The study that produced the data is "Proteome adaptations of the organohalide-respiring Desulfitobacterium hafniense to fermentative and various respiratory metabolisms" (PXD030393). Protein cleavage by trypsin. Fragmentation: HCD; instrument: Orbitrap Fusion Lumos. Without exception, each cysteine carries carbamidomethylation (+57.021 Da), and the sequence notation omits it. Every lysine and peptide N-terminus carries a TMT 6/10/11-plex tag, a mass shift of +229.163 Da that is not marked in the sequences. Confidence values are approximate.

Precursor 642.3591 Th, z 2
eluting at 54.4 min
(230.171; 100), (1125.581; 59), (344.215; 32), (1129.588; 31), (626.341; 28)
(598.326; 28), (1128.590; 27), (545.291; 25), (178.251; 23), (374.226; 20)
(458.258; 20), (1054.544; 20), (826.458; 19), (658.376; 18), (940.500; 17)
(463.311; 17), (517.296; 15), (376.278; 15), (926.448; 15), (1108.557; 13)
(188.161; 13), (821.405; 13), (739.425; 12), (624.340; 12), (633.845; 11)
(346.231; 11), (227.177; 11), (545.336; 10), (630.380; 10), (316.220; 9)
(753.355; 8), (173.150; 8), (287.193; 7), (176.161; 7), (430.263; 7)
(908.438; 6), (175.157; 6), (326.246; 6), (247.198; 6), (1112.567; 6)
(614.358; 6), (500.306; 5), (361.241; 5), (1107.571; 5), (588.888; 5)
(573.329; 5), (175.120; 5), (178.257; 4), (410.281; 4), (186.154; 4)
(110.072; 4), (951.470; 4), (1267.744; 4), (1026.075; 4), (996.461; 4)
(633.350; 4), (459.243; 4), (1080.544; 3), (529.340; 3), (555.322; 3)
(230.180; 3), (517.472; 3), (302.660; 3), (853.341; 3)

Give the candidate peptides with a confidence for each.
1. NNSIM(diox)SK	strong, 90%

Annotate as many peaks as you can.
230.17 -> cleaved tag, 344.22 -> b1, 626.34 -> y3, 545.29 -> b3, 458.26 -> b2, 826.46 -> y5, 658.38 -> b4, 940.50 -> y6, 463.31 -> y2, 517.30 -> a3, 376.28 -> y1, 821.41 -> b5, 739.43 -> y4, 633.85 -> precursor-NH3²⁺, 630.38 -> a4, 316.22 -> a1, 430.26 -> a2, 908.44 -> b6, 633.35 -> precursor-H2O²⁺

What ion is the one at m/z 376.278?
m/z 376.278 represents y1, namely the last residue (K), charge 1+.

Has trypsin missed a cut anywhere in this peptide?
The peptide contains none.

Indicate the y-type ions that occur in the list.
y1, y2, y3, y4, y5 and y6.